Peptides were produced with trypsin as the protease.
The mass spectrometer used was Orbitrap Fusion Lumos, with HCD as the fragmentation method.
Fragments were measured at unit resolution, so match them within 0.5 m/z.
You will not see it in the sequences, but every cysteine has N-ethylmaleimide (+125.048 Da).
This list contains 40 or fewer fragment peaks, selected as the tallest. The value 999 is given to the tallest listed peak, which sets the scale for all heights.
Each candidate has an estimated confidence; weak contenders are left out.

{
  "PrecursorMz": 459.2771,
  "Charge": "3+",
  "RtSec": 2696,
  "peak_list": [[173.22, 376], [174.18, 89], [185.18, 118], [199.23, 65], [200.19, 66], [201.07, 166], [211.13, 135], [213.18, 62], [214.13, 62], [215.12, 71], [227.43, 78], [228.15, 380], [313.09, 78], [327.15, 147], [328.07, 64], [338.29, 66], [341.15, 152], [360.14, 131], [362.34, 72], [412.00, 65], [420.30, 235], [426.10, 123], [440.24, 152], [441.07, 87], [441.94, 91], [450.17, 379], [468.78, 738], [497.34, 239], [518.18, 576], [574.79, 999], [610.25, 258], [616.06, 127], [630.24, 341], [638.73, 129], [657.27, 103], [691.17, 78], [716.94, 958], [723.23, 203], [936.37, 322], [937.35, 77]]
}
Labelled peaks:
ion	m/z
y3 +QGR	360.14
y5 +LH	610.25
y6 +I	723.23
y6 2+	362.34
y7 2+ +V	412.00
y9 +GG	936.37
y9 2+	468.78
y10 2+ +V	518.18
y11 2+ +L	574.79
y12 2+ +Q	638.73
b2 +VQ	228.15
b3 +L	341.15
b7 2+	327.15
y2-H2O	214.13
y2-NH3	215.12
b2-NH3	211.13
a2	200.19
b5 or y4	497.34
y9 M+1	937.35
Interpretation: VQLVGGVILHQGR
Certainty: 0.99
Also possible: nothing close
Theoretical neutral mass: 1374.8096 Da; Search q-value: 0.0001; Observed mass: 1374.809 Da